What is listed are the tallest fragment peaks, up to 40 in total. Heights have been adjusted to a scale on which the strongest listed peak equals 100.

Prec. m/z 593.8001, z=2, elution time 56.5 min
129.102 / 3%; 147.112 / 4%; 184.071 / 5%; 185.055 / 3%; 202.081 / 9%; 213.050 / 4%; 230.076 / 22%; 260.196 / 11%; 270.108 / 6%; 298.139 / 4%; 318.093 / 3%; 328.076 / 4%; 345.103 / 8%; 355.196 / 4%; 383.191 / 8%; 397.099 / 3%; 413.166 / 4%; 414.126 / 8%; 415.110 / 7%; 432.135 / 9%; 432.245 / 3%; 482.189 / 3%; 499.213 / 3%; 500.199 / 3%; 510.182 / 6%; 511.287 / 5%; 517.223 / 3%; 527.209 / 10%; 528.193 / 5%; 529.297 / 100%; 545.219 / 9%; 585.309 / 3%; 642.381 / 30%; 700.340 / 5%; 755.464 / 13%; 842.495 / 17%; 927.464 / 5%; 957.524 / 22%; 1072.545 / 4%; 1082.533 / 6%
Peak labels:
y1	147.112
y2	260.196
y4	432.245
y5	529.297
y6	642.381
y7	755.464
y8	842.495
y9	957.524
y10	1072.545
b2	230.076
b3	345.103
b4	432.135
b5	545.219
y1-H2O	129.102
y5-H2O	511.287
b2-NH3	213.050
b3-NH3	328.076
b4-H2O	414.126
b4-NH3	415.110
b5-H2O	527.209
b5-NH3	528.193
a2	202.081
a5	517.223
internal-PGD	270.108
internal-DDS	318.093
internal-IPGD	383.191
Rank 1: NDDSLIPGDLK [99%]
Formula: C50H83N13O20 | Error: -1.8 ppm | Bond coverage: 9 of 10 | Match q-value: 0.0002 | Measured neutral mass: 1185.586 Da

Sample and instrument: Organisms in this study: Yarrowia lipolytica and Rhodotorula toruloides. The sample: strain: IFO0880; material: cells; method: label-free data-dependent acquisition, Orbitrap Fusion Lumos. The proteins were cleaved with trypsin. Precursor fragmentation: HCD.